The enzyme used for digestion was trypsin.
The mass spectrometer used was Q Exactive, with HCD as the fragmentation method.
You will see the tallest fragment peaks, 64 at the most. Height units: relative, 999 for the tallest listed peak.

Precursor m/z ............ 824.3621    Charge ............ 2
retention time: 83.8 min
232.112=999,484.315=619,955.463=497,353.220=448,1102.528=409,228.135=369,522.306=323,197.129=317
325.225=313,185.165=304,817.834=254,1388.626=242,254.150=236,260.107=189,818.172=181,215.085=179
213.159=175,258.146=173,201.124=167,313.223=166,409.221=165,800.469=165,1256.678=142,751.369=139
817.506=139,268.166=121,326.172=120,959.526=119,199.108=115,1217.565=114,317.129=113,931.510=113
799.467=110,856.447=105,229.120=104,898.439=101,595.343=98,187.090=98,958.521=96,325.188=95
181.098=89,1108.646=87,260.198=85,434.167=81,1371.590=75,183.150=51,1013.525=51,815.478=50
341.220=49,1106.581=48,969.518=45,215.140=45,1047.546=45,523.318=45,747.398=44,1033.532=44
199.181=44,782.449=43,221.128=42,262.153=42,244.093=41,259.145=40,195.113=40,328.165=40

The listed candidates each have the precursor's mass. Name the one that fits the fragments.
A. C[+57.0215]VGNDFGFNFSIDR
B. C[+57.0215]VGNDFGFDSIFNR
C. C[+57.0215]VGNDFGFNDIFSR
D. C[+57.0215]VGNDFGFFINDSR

C; C[+57.0215]VGNDFGFNDIFSR. Matched ions (b and y): 8 for A, 8 for B, 11 for C and 9 for D.

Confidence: confident
Peak labels: y2 at 262.15; y3 at 409.22; y4 at 522.31; y6 at 751.37; y7 at 898.44; y8 at 955.46; y9 at 1102.53; y10 at 1217.57; y12 at 1388.63; b2 at 260.11; b3 at 317.13; y12-NH3 at 1371.59; a2 at 232.11; internal GNDF at 434.17